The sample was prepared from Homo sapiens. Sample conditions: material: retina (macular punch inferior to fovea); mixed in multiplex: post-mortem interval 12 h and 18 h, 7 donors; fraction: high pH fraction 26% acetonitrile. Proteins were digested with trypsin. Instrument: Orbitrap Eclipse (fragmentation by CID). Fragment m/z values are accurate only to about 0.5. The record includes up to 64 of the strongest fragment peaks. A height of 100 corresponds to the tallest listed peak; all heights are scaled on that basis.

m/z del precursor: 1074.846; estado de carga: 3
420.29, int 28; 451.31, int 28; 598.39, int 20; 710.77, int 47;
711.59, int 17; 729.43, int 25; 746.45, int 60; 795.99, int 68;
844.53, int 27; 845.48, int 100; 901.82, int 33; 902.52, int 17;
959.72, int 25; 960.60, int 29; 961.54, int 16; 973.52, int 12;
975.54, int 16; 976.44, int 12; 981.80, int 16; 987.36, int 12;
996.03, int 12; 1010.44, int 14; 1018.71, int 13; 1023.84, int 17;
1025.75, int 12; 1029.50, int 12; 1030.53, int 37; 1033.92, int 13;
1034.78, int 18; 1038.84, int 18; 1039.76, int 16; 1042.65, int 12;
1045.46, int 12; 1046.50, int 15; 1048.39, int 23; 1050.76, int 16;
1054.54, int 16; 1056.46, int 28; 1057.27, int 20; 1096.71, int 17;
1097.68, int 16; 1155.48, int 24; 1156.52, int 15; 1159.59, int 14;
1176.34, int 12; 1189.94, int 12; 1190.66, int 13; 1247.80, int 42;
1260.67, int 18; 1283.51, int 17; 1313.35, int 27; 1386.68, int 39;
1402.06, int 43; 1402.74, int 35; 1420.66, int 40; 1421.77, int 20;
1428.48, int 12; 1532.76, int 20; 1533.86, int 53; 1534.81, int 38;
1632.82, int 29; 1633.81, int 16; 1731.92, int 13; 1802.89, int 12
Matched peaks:
451.31: y1
598.39: y2
729.43: y3
844.53: y4
1030.53: y5
1159.59: y6
1260.67: y7
1533.86: y9
1632.82: y10
1731.92: y11
1034.78: y15++
1402.06: y21++
420.29: b1
1155.48: b7
1283.51: b9
746.45: b11++
795.99: b12++
845.48: b13++
1189.94: b18++
1247.80: b19++
1313.35: b20++
1386.68: b21++
1025.75: y15-H2O++
710.77: b10++ or y8++
901.82: y12++ or b14++
1420.66: y8 or b10
1802.89: y12 or b14
1156.52: b7 13C
1534.81: y9 13C
1633.81: y10 13C
Suggested sequence: (+304.21)-DPYEAC(+57.02)DGAHAVVIC(+57.02)TEWDMFK(+304.21)
Confidence: 0.99
PTMs: a TMTpro tag on the N-terminus, carbamidomethylation on C6, carbamidomethylation on C15 and a TMTpro tag on K22; Formula: C130[13C]14H214N30[15N]4O43S3; Calculated mass: 3221.5117 Da; Cleavages seen: 13 of 21; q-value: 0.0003; Source protein: UDP-glucose 6-dehydrogenase (UGDH, O60701); Protein positions: 400-421; Protein's organism: Homo sapiens; Stretches of unproven order: P2-D7, G8-A9, H10-A11, I14-C15